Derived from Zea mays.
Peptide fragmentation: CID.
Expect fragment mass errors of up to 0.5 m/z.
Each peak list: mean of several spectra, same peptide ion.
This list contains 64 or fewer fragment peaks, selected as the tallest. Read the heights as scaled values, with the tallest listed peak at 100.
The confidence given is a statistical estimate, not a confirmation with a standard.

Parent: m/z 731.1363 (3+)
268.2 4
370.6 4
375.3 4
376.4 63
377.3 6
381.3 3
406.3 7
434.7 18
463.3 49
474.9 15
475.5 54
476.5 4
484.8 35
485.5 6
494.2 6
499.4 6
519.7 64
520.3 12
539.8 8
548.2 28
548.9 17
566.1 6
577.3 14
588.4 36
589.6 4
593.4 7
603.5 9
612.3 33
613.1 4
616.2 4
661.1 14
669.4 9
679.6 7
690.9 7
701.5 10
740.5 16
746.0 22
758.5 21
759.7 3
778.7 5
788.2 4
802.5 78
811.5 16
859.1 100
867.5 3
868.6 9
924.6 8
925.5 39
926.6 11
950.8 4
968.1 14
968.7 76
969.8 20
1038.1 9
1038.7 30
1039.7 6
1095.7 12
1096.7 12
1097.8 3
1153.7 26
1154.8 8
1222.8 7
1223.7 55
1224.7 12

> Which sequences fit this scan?
[+229.1629]-VAVLGAAGGIGQPLGLLVK[+229.1629] - 99%

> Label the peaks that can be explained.
y1 (376.4), y1 isotope (377.3), b8++ (434.7), b9++ (463.3), y7++ (484.8), b3 (499.4), b10++ (519.7), b11++ (548.2), y9++ (577.3), y3 (588.4), y3 isotope (589.6), b12-H2O++ (603.5), b12++ or b4 (612.3), b13++ (661.1), b5 (669.4), y12++ (690.9), y4 (701.5), b6 (740.5), b15++ (746.0), y5 (758.5), b16++ (802.5), b7 (811.5), b17++ (859.1), b8 (868.6), b9 (925.5), b9 isotope (926.6), y7 (968.7), y7 isotope (969.8), b10 (1038.7), b10 isotope (1039.7), b11 (1095.7), y8 (1096.7), y8 isotope (1097.8), y9 (1153.7), y9 isotope (1154.8), b12 (1223.7), b12 isotope (1224.7)

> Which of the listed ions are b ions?
b3, b5, b6, b7, b8, b9, b10, b11, b12, b13, b15, b16 and b17.

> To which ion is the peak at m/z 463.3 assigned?
Peak at m/z 463.3, assigned b9++: the first 9 residues (VAVLGAAGG), charge 2+.

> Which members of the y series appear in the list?
y1, y3, y4, y5, y7, y8, y9 and y12.